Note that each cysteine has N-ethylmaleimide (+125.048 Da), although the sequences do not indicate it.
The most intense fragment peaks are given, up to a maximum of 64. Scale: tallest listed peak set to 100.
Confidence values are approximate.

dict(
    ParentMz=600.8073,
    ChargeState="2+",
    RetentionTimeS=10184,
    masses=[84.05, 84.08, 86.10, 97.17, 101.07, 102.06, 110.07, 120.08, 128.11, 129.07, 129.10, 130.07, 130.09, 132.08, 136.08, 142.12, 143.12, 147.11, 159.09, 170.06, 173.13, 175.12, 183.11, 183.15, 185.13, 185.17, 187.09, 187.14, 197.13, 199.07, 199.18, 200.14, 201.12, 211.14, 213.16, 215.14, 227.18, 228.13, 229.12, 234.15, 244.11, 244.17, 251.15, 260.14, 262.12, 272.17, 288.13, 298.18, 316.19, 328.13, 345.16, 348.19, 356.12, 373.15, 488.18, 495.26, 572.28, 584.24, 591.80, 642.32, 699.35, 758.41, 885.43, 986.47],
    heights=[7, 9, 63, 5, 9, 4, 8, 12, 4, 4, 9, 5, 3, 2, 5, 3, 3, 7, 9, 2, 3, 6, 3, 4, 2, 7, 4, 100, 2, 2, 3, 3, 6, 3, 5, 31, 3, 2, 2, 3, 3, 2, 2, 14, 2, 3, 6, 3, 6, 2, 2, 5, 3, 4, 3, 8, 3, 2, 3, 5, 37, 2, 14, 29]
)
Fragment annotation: {"147.11": "y1 +K", "234.15": "y2 +S", "348.19": "y3 +N", "495.26": "y4 +F", "642.32": "y5 +F", "699.35": "y6 +G", "885.43": "y7 +W", "986.47": "y8 +T", "215.14": "b2 +TI", "316.19": "b3 +T", "129.10": "y1-H2O", "130.09": "y1-NH3", "197.13": "b2-H2O", "298.18": "b3-H2O", "187.14": "a2", "591.80": "precursor-H2O++", "244.11": "internal WG", "260.14": "internal TW-CO", "262.12": "internal FN", "288.13": "internal TW", "345.16": "internal TWG", "84.08": "imm(K-NH3)", "86.10": "imm(L/I)", "120.08": "imm(F)", "159.09": "imm(W)"}
Sequence: TITWGFFNSK
Chance of being right: 0.99
Lower-ranked matches: none found
Modified residues: none
Formula: C58H81N13O15
Theoretical neutral mass: 1199.5975 Da
Mass error: +2.1 ppm
Backbone bonds with an ion: 8 of 9
Protein's organism: Drosophila melanogaster
Neutral mass: 1199.600 Da
Order taken from the database: T1-I2

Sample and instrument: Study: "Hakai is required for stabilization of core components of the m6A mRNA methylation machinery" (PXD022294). The analysed material came from Drosophila melanogaster. Experimental condition: strain: S2R+; material: cells; genotype: control knockdown (lacZ dsRNA). enzyme=trypsin. MS2 spectra: HCD, acquired on Q Exactive Plus.